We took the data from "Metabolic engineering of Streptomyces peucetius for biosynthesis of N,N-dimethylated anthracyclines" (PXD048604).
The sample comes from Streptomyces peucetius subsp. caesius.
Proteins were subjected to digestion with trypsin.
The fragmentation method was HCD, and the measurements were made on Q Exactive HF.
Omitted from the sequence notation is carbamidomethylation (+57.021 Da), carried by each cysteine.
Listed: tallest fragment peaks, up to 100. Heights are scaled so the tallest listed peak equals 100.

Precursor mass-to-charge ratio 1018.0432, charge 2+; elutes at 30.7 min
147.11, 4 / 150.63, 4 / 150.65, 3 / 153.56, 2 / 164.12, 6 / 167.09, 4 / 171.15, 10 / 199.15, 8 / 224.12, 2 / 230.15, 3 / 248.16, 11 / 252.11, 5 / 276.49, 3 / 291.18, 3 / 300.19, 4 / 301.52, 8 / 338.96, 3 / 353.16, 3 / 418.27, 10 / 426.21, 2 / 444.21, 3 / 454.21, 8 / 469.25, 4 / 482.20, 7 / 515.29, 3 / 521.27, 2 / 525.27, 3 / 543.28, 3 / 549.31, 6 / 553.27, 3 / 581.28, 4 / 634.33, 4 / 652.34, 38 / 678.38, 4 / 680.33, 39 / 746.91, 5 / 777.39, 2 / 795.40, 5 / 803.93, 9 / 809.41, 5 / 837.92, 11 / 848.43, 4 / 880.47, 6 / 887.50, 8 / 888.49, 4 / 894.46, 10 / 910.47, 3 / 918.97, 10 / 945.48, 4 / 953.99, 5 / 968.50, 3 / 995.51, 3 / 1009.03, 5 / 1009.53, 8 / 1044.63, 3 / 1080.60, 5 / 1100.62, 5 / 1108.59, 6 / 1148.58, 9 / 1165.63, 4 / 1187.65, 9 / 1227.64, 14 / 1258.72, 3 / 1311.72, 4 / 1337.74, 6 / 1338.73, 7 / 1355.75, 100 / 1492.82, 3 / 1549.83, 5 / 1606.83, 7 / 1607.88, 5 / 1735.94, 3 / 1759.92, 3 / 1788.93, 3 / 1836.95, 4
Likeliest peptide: VVTEGGHPASGRPQLMGITK
P(correct): 99%
Mods: none; Chemical formula: C87H147N27O27S; Precursor error: +1.9 ppm; Backbone bonds with an ion: 16 of 19; Protein match: DNA-directed RNA polymerase subunit beta' (rpoC, A0ABY6I9X6); Location: 1176-1195; Organism: Streptomyces peucetius; Stretches of unproven order: G11-R12, P13-L15
Marked peaks: y1 = 147.11, a2 = 171.15, b2 = 199.15, y2-H2O = 230.15, y2 = 248.16, GGH internal = 252.11, b3 = 300.19, y4 = 418.27, PASGR internal = 469.25, a6 = 515.29, b6-H2O = 525.27, b6 = 543.28, y5 = 549.31, a7 = 652.34, y13++ = 678.38, b7 = 680.33, y14++ = 746.91, b8 = 777.39, y16-NH3++ = 795.40, y16++ = 803.93, b16++ = 809.41, b17++ = 837.92, b9 = 848.43, y8 = 887.50, b18++ = 894.46, y18-NH3++ = 910.47, y18++ = 918.97, y19++ = 968.50, prec-H2O++ = 1009.03, prec-NH3++ = 1009.53, y10 = 1100.62, b12 = 1148.58, y11 = 1187.65, b13-H2O = 1227.64, y13-H2O = 1337.74, y13-NH3 = 1338.73, y13 = 1355.75, y14 = 1492.82, y15 = 1549.83, y16 = 1606.83, y18 = 1836.95